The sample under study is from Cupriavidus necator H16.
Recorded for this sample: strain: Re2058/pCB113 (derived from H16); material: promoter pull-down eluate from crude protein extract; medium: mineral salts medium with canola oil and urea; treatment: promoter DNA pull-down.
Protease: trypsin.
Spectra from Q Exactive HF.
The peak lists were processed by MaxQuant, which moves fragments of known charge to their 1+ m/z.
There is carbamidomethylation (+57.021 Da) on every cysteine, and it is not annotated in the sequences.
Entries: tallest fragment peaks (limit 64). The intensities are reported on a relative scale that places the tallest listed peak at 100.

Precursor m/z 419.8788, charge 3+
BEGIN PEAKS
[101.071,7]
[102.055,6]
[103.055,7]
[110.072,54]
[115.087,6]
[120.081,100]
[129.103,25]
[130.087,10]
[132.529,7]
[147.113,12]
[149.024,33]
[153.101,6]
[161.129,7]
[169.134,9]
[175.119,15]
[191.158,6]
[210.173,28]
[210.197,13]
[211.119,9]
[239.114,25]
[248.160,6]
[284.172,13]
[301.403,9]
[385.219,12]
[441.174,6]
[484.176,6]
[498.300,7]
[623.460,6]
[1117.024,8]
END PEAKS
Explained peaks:
147.113 y1 +K
284.172 y2 +H
385.219 y3 +T
498.300 y4 +L
239.114 b2 +TH
441.174 b4 +SD
129.103 y1-18
130.087 y1-17
211.119 a2
110.072 immonium H
120.081 immonium F
Ranked matches:
1) THSDTFALTHK, 0.99
PTMs: none
Molecular formula: C55H84N16O18
Calculated mass: 1256.6149 Da
Backbone bonds with an ion: 6 of 10
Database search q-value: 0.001
Protein: DUF2863 family protein (H16_A2640, Q0K8E9)
Order not shown by the fragments: T1-H2, S3-D4, T5-A7